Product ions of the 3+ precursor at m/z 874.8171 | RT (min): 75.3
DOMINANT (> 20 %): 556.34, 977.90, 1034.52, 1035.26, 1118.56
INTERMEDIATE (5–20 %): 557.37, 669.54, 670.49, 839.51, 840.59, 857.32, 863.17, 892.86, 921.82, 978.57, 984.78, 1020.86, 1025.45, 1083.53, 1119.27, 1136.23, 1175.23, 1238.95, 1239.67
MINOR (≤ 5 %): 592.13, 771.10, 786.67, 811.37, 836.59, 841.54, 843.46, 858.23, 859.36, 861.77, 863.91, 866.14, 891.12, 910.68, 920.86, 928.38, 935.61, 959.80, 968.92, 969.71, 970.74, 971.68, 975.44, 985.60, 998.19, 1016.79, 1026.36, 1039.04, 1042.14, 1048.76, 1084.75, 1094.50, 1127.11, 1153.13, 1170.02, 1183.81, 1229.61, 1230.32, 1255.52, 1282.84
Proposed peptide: LADDKEVQAIVVSTDQAGLLPALQK
Chance of being right: 99%
Modifications: none
Chemical formula: C115H196N30O39
Monoisotopic mass: 2621.4276 Da
Matched intensity: 54%
Bonds covered: 7 of 24
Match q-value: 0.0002
From protein: Lipoprotein (CD630_27010, Q183D5)
Organism: Clostridioides difficile
Measured neutral mass: 2621.429 Da
Matched peaks: 556.34 [y5] | 669.54 [y6] | 839.51 [y8] | 910.68 [y9] | 1083.53 [b10] | 857.32 [b16^2+] | 977.90 [b19^2+] | 1034.52 [b20^2+] | 1118.56 [b22^2+] | 1238.95 [b24^2+] | 1025.45 [b20-H2O^2+ or b20-NH3^2+] | 557.37 [y5 isotope] | 670.49 [y6 isotope] | 840.59 [y8 isotope]

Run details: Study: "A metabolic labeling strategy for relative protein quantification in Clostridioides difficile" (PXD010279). Organism of origin: Clostridioides difficile 630. Sample details: strain: 630Δerm; material: cells; extract: cytosolic protein fraction; medium: brain heart infusion (BHI) complex medium; time: late exponential phase; internal standard: 15N-labelled cells grown on 15N-CDCM. Protein digestion was performed with trypsin. Recorded with CID fragmentation (instrument: LTQ Orbitrap Velos). Expect fragment mass errors of up to 0.5 m/z.